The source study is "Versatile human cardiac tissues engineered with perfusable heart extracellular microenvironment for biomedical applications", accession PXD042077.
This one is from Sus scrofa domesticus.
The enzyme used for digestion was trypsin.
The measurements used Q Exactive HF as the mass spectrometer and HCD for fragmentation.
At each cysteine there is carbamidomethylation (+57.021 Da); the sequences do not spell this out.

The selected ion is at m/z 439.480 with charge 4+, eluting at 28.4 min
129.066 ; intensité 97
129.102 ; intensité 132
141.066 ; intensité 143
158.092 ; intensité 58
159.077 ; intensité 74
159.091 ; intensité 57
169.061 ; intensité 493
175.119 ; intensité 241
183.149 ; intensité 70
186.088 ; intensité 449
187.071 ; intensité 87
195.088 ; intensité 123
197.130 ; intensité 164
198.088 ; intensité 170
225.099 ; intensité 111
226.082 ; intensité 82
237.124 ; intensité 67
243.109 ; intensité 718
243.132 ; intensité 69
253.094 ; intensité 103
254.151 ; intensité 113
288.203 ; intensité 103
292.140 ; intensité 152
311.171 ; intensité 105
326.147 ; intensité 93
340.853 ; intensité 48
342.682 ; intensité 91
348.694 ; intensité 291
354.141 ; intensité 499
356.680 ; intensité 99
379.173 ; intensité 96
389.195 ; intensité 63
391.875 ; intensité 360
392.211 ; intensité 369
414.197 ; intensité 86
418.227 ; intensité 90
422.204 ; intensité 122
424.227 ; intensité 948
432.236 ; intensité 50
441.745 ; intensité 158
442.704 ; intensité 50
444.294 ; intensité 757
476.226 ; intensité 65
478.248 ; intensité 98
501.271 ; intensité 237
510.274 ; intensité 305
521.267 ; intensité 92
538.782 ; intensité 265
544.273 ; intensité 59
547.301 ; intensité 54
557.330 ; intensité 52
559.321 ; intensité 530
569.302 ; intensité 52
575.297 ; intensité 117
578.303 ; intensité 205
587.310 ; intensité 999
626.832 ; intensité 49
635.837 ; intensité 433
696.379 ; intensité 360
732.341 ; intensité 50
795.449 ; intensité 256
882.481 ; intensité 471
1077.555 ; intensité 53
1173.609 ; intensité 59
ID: EGGQLPPGHSVHDGVLR (confidence 0.99)
Mods: none; Chemical formula: C75H119N25O24; Calculated mass: 1753.8860 Da; Bond coverage: 12 of 16; Measured neutral mass: 1753.891 Da
Fragment annotation: y1-NH3 at 158.092; a2 at 159.077; b2-H2O at 169.061; y1 at 175.119; internal GQ at 186.088; b2 at 187.071; internal GH at 195.088; internal HS at 225.099; b3-H2O at 226.082; internal GGQ at 243.109; internal HD at 253.094; y2 at 288.203; internal PGH at 292.140; y6++ at 348.694; b4-H2O at 354.141; internal PGHS at 379.173; internal PPGH at 389.195; y11+++ at 391.875; y11+++ isotope at 392.211; y12+++ at 424.227; y8++ at 441.745; y4 at 444.294; internal PPGHS at 476.226; y9-H2O++ at 501.271; y9++ at 510.274; y10++ at 538.782; y5 at 559.321; internal PPGHSV at 575.297; y11-H2O++ at 578.303; y11++ at 587.310; y12-H2O++ at 626.832; y12++ at 635.837; y6 at 696.379; y7 at 795.449; y8 at 882.481; y11 at 1173.609